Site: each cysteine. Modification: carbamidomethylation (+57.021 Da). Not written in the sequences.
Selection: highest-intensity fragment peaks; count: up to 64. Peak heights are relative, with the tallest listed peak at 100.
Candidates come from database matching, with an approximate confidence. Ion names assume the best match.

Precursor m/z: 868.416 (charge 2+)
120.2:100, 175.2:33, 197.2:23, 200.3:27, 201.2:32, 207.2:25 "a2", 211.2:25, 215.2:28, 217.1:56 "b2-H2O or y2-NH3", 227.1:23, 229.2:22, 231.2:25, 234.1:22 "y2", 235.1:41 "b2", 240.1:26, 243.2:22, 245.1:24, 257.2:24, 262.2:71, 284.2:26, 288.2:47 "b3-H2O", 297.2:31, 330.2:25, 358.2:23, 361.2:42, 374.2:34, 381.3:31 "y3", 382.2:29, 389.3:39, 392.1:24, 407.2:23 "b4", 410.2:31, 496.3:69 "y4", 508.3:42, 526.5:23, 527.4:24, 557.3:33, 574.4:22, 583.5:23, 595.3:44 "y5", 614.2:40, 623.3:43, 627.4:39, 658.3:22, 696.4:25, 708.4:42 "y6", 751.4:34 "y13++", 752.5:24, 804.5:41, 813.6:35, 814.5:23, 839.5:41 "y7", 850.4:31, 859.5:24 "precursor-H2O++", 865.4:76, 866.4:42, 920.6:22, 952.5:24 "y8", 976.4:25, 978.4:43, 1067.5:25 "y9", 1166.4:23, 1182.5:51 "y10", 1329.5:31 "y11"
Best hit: FSATFDDLMLVDFSK
Est. probability: 0.99
Not ruled out: none found
Cleavages seen: 11 of 14; Observed mass: 1734.817 Da; Order not shown by the fragments: F1-S2, A3-T4, S14-K15

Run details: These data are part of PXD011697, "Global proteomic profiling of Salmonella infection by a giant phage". Recorded for this sample: organism: Salmonella enterica serovar Typhimurium; material: cells; medium: M9CA medium with glucose. Protein cleavage by trypsin. Instrument of acquisition: Orbitrap Fusion Lumos. MS2 resolution: low (0.5 m/z tolerance).